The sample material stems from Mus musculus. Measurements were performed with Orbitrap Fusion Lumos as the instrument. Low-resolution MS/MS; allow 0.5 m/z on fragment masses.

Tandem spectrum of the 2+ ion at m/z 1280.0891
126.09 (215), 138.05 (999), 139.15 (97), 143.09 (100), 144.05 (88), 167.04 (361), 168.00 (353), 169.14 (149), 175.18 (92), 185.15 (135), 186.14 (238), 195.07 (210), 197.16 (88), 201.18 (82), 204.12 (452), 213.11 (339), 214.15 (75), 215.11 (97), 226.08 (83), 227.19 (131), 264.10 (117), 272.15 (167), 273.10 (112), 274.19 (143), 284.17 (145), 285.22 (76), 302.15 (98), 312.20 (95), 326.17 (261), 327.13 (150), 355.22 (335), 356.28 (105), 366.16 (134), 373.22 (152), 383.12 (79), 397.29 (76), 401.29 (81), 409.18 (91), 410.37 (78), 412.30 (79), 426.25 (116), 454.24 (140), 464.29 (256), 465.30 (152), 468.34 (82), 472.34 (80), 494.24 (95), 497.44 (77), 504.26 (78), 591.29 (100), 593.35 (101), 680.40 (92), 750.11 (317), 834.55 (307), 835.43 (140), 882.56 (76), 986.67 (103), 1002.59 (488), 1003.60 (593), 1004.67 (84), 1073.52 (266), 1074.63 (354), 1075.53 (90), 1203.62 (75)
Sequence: unknown
Measured neutral mass: 2558.164 Da